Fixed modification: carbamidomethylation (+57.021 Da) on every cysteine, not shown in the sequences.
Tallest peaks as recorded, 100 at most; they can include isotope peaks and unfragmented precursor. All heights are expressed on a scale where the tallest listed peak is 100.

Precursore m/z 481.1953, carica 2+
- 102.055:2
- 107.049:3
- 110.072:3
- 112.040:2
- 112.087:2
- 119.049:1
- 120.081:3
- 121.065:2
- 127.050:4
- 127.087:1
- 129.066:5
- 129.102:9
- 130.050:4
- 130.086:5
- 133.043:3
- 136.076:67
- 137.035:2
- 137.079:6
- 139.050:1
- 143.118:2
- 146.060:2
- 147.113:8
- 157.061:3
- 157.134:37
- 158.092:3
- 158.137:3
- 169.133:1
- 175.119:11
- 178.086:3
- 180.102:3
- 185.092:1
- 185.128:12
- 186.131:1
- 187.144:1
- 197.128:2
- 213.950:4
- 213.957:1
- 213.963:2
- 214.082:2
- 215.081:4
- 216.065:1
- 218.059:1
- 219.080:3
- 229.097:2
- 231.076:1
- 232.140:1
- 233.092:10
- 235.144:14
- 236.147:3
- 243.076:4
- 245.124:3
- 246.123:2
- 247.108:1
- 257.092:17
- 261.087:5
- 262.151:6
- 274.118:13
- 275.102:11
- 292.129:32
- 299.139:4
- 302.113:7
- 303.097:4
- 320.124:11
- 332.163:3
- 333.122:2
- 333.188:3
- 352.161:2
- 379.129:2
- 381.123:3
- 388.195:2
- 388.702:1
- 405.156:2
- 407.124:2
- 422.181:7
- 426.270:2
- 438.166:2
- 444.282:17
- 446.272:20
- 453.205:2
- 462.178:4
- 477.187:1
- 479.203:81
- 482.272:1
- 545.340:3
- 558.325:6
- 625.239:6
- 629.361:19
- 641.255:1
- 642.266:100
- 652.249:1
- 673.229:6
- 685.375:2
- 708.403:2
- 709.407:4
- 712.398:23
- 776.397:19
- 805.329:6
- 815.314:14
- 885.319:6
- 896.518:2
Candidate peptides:
* (ac)-NYYGCSR - 0.85
* another sequence or form - 0.15
Modified residues: acetylation on the N-terminus | Elemental formula: C40H56N12O14S | Mass error: +0.1 ppm | Bond coverage: 6 of 6 | Neutral mass: 960.376 Da
Assigned peaks:
y1	175.119
y2	262.151
y3	422.181
y4	479.203
y5	642.266
y6	805.329
b1	157.061
b2	320.124
y1-NH3	158.092
y2-NH3	245.124
y3-NH3	405.156
y4-NH3	462.178
y5-NH3	625.239
b2-H2O	302.113
b2-NH3	303.097
a1	129.066
a2	292.129
internal GC	218.059
internal YGC	381.123
imm(R-NH3)	112.087
imm(C(cam))	133.043
imm(Y)	136.076
imm(Y) isotope	137.079

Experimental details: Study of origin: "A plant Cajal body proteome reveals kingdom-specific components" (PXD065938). The sample material stems from Nicotiana benthamiana. Sample details: material: leaf; extract: streptavidin-enriched biotinylated proteins; treatment: biotin labelling; method: Q Exactive HF, top7; pooled peak list. Enzymatic digestion was performed using trypsin. These are deconvoluted peaks, so an ion of higher charge, the precursor included, can appear at its 1+ m/z.